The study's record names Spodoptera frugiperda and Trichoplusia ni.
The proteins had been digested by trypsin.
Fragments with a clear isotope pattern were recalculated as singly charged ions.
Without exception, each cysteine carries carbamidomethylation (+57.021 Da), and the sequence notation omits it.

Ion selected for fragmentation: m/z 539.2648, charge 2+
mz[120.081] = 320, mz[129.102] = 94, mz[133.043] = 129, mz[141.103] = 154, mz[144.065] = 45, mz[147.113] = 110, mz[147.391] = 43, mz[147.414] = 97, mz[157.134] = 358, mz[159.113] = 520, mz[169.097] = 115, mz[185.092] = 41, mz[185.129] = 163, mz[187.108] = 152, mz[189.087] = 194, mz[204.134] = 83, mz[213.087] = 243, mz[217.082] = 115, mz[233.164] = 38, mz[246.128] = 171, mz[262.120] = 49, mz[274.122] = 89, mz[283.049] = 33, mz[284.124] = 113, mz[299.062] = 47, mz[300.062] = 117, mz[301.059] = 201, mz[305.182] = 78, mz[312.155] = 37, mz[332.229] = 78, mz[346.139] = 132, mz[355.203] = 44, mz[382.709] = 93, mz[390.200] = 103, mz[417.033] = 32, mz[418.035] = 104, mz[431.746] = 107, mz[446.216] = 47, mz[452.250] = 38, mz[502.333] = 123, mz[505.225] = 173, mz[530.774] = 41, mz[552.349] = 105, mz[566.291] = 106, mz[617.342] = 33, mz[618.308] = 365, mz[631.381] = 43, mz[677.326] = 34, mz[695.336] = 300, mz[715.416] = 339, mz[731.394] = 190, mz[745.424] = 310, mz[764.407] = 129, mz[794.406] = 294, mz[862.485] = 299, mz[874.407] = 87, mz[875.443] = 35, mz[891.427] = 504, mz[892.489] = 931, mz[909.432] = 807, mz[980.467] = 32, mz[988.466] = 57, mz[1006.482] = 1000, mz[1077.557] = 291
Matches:
- APDVENFTGK, 99%
Modified residues: none | Molecular formula: C47H72N12O17 | Precursor mass error: +1.1 ppm | Intensity explained: 39% | Cleavages seen: 9 of 9 | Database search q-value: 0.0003 | From protein: RING-type E3 ubiquitin transferase (LOC113493052, A0A7E5VEF0) | Residues the ladder does not order: none
Ions assigned: 120.08 Imm-F, 129.10 y1-H2O, 141.10 a2, 147.11 y1, 169.10 b2, 187.11 y2-NH3, 204.13 y2, 284.12 b3, 305.18 y3, 312.16 int. PDV, 446.22 y8-H2O(2+), 452.25 y4, 566.29 y5, 677.33 y6-H2O, 695.34 y6, 794.41 y7, 891.43 y8-H2O, 909.43 y8, 988.47 y9-H2O, 1006.48 y9